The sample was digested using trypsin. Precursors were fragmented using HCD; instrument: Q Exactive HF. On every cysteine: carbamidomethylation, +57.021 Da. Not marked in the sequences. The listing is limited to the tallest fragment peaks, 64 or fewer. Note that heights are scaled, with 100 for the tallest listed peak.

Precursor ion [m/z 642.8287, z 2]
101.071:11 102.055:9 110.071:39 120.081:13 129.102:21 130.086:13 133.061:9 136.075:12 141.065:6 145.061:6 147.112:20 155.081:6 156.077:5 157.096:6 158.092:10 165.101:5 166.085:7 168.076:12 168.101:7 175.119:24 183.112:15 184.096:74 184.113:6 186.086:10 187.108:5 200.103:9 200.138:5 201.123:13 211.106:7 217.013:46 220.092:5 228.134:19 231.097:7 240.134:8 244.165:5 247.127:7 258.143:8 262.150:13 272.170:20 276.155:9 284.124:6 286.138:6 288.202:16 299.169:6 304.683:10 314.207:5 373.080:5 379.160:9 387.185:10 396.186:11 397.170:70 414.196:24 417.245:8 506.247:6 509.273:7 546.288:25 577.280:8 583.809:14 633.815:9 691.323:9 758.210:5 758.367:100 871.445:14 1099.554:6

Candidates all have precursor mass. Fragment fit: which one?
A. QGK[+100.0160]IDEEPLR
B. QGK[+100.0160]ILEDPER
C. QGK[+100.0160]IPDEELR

The answer is C.

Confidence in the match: 90%
Peak identities: 101.071 a1 | 102.055 imm. E | 158.092 a2 | 168.076 b2-18 | 175.119 y1 | 186.086 b2 | 288.202 y2 | 396.186 b3-18 | 397.170 b3-17 | 414.196 b3 | 417.245 y3 | 509.273 b4-18 | 546.288 y4 | 633.815 parent-18^2+ | 758.367 y6 | 871.445 y7 | 1099.554 y8